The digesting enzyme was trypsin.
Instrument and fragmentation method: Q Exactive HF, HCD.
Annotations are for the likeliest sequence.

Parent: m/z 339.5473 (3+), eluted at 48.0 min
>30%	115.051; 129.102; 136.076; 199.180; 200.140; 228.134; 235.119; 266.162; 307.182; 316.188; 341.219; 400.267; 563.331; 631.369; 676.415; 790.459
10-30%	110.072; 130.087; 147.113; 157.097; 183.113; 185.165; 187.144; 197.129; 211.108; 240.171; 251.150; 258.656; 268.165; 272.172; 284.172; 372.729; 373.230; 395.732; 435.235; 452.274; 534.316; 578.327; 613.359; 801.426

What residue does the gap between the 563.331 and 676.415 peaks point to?
The match is leucine or isoleucine (L/I): gap 113.084, residue mass 113.084.

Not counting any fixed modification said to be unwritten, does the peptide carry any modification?
No, nothing to report.

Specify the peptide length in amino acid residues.
Length: 8 residues.

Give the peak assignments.
147.113 [y1] | 400.267 [y3] | 563.331 [y4] | 676.415 [y5] | 790.459 [y6] | 395.732 [y6^2+] | 452.274 [y7^2+] | 341.219 [b3] | 129.102 [y1-H2O] | 130.087 [y1-NH3] | 199.180 [a2] | 136.076 [immonium Y]

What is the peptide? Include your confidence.
ILNLYPRK, 99%

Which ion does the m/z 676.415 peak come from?
The peak at m/z 676.415 comes from y5, that is, the last 5 residues (LYPRK), charge 1+.

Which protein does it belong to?
Dihydropyrimidinase-related protein 5 (Dpysl5, Q9EQF6), residues 384 to 391.

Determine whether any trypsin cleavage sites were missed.
Total missed: 1 (after R7).